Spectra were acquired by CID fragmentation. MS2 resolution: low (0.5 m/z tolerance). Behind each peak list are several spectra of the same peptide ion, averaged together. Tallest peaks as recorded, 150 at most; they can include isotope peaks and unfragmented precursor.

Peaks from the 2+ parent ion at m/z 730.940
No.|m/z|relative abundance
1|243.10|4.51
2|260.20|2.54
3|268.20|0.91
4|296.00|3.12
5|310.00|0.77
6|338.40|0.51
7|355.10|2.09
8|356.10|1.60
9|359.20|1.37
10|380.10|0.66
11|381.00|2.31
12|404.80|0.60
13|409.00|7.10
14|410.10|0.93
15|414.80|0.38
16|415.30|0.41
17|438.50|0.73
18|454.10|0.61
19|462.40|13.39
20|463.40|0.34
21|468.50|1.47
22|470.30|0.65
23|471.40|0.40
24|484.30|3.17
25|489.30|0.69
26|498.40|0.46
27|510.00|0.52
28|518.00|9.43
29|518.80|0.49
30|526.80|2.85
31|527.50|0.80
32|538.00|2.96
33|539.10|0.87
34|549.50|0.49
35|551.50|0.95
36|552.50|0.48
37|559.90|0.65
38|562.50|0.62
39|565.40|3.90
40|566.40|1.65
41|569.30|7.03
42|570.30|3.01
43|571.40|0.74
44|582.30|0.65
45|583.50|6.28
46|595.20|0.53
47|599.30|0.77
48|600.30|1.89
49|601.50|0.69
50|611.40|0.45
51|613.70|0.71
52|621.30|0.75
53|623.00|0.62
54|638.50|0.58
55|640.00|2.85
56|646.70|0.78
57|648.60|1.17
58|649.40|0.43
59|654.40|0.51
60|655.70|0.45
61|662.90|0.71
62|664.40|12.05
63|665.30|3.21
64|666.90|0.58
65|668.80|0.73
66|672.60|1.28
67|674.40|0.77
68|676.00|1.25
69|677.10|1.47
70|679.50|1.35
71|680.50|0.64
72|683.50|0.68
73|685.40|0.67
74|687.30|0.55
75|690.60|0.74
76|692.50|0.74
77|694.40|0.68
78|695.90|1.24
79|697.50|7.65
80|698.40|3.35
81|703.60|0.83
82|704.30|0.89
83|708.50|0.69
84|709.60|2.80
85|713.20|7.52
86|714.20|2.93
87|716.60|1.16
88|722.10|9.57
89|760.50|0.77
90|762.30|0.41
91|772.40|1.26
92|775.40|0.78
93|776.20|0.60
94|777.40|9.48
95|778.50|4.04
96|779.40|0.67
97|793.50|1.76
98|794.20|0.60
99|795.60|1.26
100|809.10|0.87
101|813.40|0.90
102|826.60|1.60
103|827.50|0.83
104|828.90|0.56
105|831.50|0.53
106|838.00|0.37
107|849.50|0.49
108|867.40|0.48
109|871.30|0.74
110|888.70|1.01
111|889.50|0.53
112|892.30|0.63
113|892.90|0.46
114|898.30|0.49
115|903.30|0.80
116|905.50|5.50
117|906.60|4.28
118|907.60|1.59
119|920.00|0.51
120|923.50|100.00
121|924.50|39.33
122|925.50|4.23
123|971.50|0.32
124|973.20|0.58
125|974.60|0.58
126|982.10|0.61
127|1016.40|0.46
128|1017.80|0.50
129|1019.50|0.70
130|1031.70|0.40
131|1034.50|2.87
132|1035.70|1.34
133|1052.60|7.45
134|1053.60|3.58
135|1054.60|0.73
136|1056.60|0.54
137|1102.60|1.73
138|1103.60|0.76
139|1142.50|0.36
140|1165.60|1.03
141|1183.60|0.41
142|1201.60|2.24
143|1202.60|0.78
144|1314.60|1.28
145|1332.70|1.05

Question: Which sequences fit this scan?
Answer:
- Q(-17.03)AILEPEKPIVLK [99%]

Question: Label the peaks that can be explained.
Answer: 260.20 (y2), 569.30 (y5), 697.50 (y6), 923.50 (y8), 462.40 (y8 2+), 1052.60 (y9), 526.80 (y9 2+), 583.50 (y10 2+), 640.00 (y11 2+), 296.00 (b3), 409.00 (b4), 1201.60 (b11), 243.10 (y2-NH3), 905.50 (y8-H2O), 1034.50 (y9-H2O), 518.00 (y9-H2O 2+), 722.10 (precursor-H2O 2+), 410.10 (b4 M+1), 570.30 (y5 M+1), 698.40 (y6 M+1), 924.50 (y8 M+1), 1035.70 (y9-H2O M+1), 1053.60 (y9 M+1), 1202.60 (b11 M+1)

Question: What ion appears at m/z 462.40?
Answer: mz=462.40; ion=y8 2+; description=the last 8 residues (PEKPIVLK), charge 2+

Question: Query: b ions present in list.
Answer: b3, b4 and b11.

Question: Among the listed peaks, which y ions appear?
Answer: y2, y5, y6, y8, y9, y10 and y11.

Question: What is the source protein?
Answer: Cytochrome P450 3A2 (Cyp3a2, P05183), residues 481 to 493.